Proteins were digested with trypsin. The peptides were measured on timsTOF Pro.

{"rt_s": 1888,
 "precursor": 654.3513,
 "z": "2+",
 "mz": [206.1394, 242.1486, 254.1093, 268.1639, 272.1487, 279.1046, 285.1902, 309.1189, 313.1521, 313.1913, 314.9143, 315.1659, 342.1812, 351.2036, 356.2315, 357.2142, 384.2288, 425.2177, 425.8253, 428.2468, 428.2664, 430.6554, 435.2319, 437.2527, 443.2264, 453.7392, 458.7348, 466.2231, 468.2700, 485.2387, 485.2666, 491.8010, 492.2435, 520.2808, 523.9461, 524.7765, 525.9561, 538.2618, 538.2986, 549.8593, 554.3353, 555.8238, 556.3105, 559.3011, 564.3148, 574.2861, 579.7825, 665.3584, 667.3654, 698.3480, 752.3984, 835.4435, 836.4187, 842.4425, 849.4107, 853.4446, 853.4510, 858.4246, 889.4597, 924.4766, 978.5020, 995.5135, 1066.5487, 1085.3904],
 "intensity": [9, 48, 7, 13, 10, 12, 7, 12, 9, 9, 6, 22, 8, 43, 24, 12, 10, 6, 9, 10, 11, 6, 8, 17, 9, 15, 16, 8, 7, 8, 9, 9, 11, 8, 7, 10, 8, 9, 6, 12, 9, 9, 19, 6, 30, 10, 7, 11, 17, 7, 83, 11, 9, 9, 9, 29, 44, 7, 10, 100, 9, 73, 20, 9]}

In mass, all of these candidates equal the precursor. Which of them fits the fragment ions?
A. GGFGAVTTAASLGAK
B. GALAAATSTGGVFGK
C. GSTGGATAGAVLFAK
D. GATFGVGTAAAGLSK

The peptide is GALAAATSTGGVFGK (B). For the b and y ions, the match counts are 0 for A, 13 for B, 0 for C and 0 for D.

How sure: 0.99
What each peak is:
ion	m/z
b3	242.1486
a4	285.1902
b4	313.1913
internal AAAT	315.1659
y3	351.2036
a5	356.2315
b5	384.2288
b6-18	437.2527
y10-18^2	453.7392
y12-18^2	524.7765
b7-18	538.2986
b7	556.3105
y6	564.3148
y7	665.3584
y8	752.3984
y9-18	835.4435
y9-17	836.4187
y9	853.4446
b11	858.4246
y10	924.4766
y11-17	978.5020
y11	995.5135
y12	1066.5487